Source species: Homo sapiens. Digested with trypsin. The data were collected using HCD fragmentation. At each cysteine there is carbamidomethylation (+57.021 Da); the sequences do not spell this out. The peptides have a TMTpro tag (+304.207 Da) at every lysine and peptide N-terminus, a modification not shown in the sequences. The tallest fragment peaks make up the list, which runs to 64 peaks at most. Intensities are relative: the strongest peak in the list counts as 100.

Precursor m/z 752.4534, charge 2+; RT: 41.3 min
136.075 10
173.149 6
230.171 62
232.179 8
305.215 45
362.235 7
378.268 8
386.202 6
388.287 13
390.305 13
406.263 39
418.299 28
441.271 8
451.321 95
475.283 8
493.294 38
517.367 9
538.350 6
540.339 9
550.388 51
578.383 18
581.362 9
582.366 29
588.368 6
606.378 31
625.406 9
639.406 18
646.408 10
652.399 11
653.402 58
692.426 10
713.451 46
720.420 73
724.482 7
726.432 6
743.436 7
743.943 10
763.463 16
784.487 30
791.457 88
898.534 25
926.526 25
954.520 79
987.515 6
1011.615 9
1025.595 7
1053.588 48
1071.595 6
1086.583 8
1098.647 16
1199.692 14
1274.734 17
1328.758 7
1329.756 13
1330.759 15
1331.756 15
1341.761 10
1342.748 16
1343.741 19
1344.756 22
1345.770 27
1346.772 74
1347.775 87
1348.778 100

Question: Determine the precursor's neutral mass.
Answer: M = (m/z − 1.00728) × 2 = 1502.892 Da.

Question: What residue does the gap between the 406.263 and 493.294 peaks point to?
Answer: gap=87.031; residue=serine (S); residue mass=87.032

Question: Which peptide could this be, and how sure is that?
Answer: TSLNAYVK (high)

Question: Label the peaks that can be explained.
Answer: 136.075 = Y immonium | 305.215 = intact tag | 378.268 = a1 | 386.202 = internal SLNA | 406.263 = b1 | 451.321 = y1 | 475.283 = b2-H2O | 493.294 = b2 | 550.388 = y2 | 578.383 = a3 | 588.368 = b3-H2O | 606.378 = b3 | 692.426 = a4 | 713.451 = y3 | 720.420 = b4 | 743.943 = prec-NH3^2+ | 763.463 = a5 | 784.487 = y4 | 791.457 = b5 | 898.534 = y5 | 926.526 = a6 | 954.520 = b6 | 1011.615 = y6 | 1025.595 = a7 | 1053.588 = b7 | 1098.647 = y7

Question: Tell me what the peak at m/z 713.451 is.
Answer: m/z 713.451: y3, the last 3 residues (YVK), charge 1+.

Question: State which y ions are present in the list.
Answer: y1, y2, y3, y4, y5, y6 and y7.

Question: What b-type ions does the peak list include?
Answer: b1, b2, b3, b4, b5, b6 and b7.